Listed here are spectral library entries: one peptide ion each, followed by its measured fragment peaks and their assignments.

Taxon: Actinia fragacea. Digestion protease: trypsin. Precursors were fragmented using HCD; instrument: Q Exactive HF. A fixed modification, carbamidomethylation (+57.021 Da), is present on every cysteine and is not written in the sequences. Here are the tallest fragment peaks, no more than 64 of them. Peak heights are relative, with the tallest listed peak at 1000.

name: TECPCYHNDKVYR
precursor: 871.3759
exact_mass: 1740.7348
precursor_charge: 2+
mz_array: [110.072, 133.043, 140.047, 150.178, 168.066, 175.119, 203.103, 210.307, 210.319, 230.096, 231.098, 248.124, 258.091, 300.119, 307.105, 327.112, 338.183, 363.133, 391.128, 393.159, 418.122, 421.153, 437.251, 466.242, 547.774, 553.192, 565.346, 627.788, 648.211, 667.805, 672.254, 676.314, 680.371, 747.325, 747.819, 756.329, 777.387, 787.277, 794.416, 811.275, 811.844, 820.847, 825.863, 844.357, 849.366, 854.357, 862.369, 862.866, 914.443, 920.336, 931.474, 947.313, 948.335, 1094.537, 1177.398, 1237.555, 1254.566, 1305.494, 1333.609, 1334.602, 1351.622, 1386.551, 1511.655, 1567.608]
intensity_array: [22, 519, 36, 25, 24, 188, 138, 30, 26, 71, 219, 37, 143, 35, 26, 23, 135, 40, 175, 38, 79, 47, 91, 26, 31, 25, 357, 129, 36, 51, 22, 1000, 91, 108, 286, 662, 44, 44, 275, 34, 38, 38, 22, 22, 55, 30, 51, 133, 32, 31, 456, 27, 61, 269, 87, 24, 111, 22, 23, 49, 664, 27, 82, 34]
assignment: ["H immonium", "C(cam) immonium", null, null, null, "y1", "a2", null, null, "internal CP-CO", "b2", null, "internal CP", null, null, null, "y2", "a3", "b3", null, "internal CPC", "internal PCY", "y3", "y7++", "y8++", null, "y4", "y9++", "b5", "y10-NH3++", "internal PCYHN", "y10++", "y5", "y11-H2O++", "y11-NH3++", "y11++", "y6-NH3", "internal PCYHND", "y6", "b6", "y12-H2O++", "y12++", null, null, null, null, "precursor-H2O++", "precursor-NH3++", "y7-NH3", "a7", "y7", null, "b7", "y8", "b9", null, "y9", "b10", "y10-H2O", "y10-NH3", "y10", "b11-H2O", "y11", null]
Confidence: 0.99